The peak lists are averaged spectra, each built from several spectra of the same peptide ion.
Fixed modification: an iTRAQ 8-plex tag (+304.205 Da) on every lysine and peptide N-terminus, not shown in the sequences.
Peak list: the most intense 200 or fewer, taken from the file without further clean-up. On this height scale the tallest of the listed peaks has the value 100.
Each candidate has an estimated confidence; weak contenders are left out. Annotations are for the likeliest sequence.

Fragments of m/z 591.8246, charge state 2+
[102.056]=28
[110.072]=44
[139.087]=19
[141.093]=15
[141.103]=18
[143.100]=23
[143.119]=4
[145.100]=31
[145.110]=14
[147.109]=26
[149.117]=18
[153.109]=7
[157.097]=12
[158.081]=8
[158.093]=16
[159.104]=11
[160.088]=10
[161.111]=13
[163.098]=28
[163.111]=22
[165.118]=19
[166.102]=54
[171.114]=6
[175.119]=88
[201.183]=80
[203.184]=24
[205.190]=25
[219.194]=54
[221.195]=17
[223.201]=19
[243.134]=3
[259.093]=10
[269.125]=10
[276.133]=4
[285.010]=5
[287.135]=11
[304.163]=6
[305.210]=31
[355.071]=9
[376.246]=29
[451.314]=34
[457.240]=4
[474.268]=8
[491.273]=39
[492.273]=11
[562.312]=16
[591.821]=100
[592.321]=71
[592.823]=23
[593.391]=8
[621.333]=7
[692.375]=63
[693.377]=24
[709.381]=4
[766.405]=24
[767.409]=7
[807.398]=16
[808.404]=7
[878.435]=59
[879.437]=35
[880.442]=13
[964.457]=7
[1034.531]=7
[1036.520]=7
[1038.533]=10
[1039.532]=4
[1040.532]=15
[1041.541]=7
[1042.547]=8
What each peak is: E immonium = 102.06, y1-NH3+ = 158.09, y1+ = 175.12, int. AFG = 276.13, y2-NH3+ = 287.14, y2+ = 304.16, intact tag = 305.21, b1+ = 376.25, y4-NH3+ = 457.24, y4+ = 474.27, b2+ = 491.27, b2+ 13C = 492.27, b3+ = 562.31, prec++ = 591.82, prec++ 13C = 592.32, prec++ 13C2 = 592.82, y5+ = 621.33, y6+ = 692.38, y6+ 13C = 693.38, b4+ = 709.38, b5+ = 766.41, b5+ 13C = 767.41, y7+ = 807.40, y7+ 13C = 808.40
Best match: ADAFGLER, 99%
Modified residues: only the fixed ones | Species: Escherichia coli | Stretches of unproven order: none

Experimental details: Sample: Escherichia coli. Dissociation method: HCD.